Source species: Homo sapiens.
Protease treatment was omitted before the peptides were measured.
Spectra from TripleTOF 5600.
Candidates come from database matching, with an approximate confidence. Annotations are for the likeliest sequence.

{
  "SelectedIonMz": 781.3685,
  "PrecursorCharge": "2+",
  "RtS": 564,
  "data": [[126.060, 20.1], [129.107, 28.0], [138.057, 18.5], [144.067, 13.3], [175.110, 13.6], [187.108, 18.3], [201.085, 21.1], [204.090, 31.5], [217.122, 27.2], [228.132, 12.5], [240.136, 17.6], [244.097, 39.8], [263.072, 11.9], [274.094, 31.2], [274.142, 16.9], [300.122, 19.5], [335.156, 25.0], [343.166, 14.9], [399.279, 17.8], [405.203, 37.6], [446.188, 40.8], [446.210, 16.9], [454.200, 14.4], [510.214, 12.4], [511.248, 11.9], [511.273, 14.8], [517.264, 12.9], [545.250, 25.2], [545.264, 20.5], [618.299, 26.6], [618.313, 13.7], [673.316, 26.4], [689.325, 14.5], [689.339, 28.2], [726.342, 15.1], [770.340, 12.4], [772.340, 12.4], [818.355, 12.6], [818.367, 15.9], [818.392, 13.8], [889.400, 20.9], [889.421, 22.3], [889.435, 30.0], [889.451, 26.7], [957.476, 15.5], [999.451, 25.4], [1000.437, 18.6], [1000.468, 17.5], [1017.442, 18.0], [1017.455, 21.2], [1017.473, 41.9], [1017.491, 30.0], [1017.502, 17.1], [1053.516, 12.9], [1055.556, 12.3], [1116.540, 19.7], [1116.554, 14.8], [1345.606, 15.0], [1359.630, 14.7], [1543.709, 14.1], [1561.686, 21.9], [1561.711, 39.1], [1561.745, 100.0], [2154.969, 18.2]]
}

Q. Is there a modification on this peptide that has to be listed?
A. Nope.

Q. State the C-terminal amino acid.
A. Threonine (T)

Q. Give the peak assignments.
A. 217.122 -> y2, 274.142 -> y3, 618.313 -> y6, 689.339 -> y7, 818.392 -> y8, 889.421 -> y9, 1017.491 -> y10, 1116.554 -> y11, 1359.630 -> y13, 446.188 -> b4, 545.250 -> b5, 673.316 -> b6, 1345.606 -> b13, 343.166 -> y4-H2O, 999.451 -> y10-H2O, 1000.468 -> y10-NH3, 300.122 -> b3-H2O, 726.342 -> b7-H2O, 175.110 -> a2, 517.264 -> a5, 772.340 -> precursor-H2O(2+), 1561.745 -> precursor

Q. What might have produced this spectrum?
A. TTDQVQAEAKESGPT
Estimated confidence: 0.99

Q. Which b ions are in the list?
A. b4, b5, b6 and b13.

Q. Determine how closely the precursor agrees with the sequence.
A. m/z calculated: 781.3706. Resulting error: -2.8 ppm.

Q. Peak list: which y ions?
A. y2, y3, y6, y7, y8, y9, y10, y11 and y13.

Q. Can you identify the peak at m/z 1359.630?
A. Ion y13 is the peak at m/z 1359.630: the last 13 residues (DQVQAEAKESGPT), charge 1+.